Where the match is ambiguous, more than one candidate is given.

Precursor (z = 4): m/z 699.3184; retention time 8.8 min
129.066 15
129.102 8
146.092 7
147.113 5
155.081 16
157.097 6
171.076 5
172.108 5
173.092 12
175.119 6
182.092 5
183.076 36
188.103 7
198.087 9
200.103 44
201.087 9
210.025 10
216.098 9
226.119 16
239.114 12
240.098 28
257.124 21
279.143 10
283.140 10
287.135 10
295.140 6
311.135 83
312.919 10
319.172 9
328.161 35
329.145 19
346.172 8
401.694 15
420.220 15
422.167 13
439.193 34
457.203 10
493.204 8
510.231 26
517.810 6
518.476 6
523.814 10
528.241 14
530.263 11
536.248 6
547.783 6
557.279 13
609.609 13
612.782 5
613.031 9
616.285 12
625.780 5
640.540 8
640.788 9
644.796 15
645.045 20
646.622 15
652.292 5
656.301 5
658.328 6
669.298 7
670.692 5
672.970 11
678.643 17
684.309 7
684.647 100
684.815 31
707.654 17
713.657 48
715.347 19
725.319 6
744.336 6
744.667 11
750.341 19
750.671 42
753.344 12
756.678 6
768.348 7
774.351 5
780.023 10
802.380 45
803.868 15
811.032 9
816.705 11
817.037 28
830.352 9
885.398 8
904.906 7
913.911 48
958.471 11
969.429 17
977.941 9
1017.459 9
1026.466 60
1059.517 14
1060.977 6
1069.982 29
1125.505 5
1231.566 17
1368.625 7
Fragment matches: 129.10 GV-CO internal, 157.10 GV internal, 172.11 AQ-CO internal, 173.09 a2, 175.12 y1, 183.08 b2-H2O, 188.10 QS-CO internal, 198.09 QS-H2O internal, 200.10 AQ internal, 201.09 b2, 216.10 QS internal, 226.12 PQ internal, 239.11 TH internal, 257.12 QQ internal, 279.14 y5 2+, 283.14 PQG internal, 287.14 AQS internal, 311.14 b3-H2O, 319.17 y3, 328.16 AQQ internal, 329.15 b3, 401.69 y8 2+, 420.22 y4, 439.19 b4-H2O, 457.20 b4, 510.23 b5-H2O, 528.24 b5, 530.26 y11 2+, 536.25 y16 3+, 557.28 y5, 609.61 y18 3+, 616.29 y13 2+, 652.29 y19 3+, 656.30 b6, 658.33 y6, 684.31 PQGYTH internal, 684.65 y20 3+, 684.82 y14 2+, 713.66 y21 3+, 715.35 y7, 725.32 b7-H2O, 744.34 y15-H2O 2+, 753.34 y15 2+, 780.02 y23 3+, 802.38 y8, 803.87 y16 2+, 885.40 y17 2+, 904.91 y18-H2O 2+, 913.91 y18 2+, 958.47 y10, 969.43 y19-NH3 2+, 977.94 y19 2+, 1017.46 y20-H2O 2+, 1026.47 y20 2+, 1059.52 y11, 1060.98 y21-H2O 2+, 1069.98 y21 2+, 1125.51 y22-NH3 2+, 1231.57 y13, 1368.63 y14
Peptide matches: {"EAQQAQSPQGYTHHGDTGVSGTHTGSR": "99%"}
Mods: none | Monoisotopic mass: 2793.2451 Da | Mass error: -0.2 ppm | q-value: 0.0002 | Protein: Wee1-like protein kinase 2 (WEE2, P0C1S8) | Protein's organism: Homo sapiens | Measured neutral mass: 2793.244 Da

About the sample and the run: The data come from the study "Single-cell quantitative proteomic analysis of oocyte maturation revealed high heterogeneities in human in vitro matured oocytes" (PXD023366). Source species: Homo sapiens. Single oocytes lysed in RapiGest, reduced with DTT, alkylated with iodoacetamide, digested with trypsin, desalted on StageTips; label-free LC-MS/MS on a Q Exactive HF. Sample details: material: oocyte (single cell); time: metaphase II; treatment: in vitro maturation. Digest: trypsin. The instrument in this experiment was Q Exactive HF; ions were fragmented by HCD.